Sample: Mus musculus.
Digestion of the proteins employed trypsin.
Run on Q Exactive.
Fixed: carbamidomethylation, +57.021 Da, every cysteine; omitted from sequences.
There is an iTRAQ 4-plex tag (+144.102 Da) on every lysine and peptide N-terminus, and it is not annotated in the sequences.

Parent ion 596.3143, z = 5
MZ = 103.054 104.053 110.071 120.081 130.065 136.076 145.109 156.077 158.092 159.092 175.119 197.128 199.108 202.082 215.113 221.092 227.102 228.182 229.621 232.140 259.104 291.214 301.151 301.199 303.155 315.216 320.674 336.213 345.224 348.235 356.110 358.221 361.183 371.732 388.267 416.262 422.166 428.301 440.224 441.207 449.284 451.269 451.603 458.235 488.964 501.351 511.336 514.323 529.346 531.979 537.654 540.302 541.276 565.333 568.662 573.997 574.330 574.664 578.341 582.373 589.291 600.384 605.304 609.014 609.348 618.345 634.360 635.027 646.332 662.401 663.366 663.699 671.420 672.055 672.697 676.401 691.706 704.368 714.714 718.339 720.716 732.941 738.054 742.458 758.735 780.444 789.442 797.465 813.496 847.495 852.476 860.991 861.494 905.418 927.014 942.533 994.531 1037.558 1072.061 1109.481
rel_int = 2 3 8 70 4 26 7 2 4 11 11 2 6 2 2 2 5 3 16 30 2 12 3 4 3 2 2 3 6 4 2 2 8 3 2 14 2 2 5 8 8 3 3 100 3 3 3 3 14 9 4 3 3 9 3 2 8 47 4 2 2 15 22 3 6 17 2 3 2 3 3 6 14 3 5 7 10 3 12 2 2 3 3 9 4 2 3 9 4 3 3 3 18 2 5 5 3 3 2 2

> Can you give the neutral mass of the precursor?
Neutral mass = 5 × (m/z − 1.00728) = 2976.535 Da.

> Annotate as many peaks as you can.
104.053 is M immonium; 110.071 is H immonium; 120.081 is F immonium; 136.076 is Y immonium; 145.109 is cleaved tag; 158.092 is y1-NH3; 175.119 is y1; 199.108 is int. PE-CO; 202.082 is int. SN; 215.113 is y2-NH3; 221.092 is int. YG; 227.102 is int. PE; 229.621 is y4++; 232.140 is b1; 259.104 is int. GSN; 301.151 is int. SNV; 303.155 is y5++; 345.224 is b2; 361.183 is y3; 388.267 is a3; 416.262 is b3; 422.166 is int. YGSN; 440.224 is y4-H2O; 441.207 is y4-NH3; 451.269 is b11+++; 451.603 is b11+++ iso1; 458.235 is y4; 488.964 is b12+++; 501.351 is a4; 511.336 is b4-H2O; 529.346 is b4; 531.979 is b13+++; 540.302 is b10++; 574.664 is b14+++; 582.373 is b5-H2O; 600.384 is b5; 605.304 is y5; 618.345 is b15+++; 671.420 is b6; 672.697 is b16+++; 676.401 is b11++; 691.706 is b17+++; 704.368 is y6; 720.716 is b18+++; 732.941 is b12++; 742.458 is b7; 758.735 is b19+++; 797.465 is b13++; 813.496 is b8; 861.494 is b14++; 927.014 is b15++; 942.533 is b9; 1072.061 is b18-NH3++

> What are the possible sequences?
SLALAAAAEHKLEQMYGSNVFPEGR, very strong

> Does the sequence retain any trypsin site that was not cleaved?
n = 1; after K11.

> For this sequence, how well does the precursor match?
Taking 596.3147 as the calculated m/z, the error equals -0.7 ppm.

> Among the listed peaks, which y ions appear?
y1, y3, y4, y5 and y6.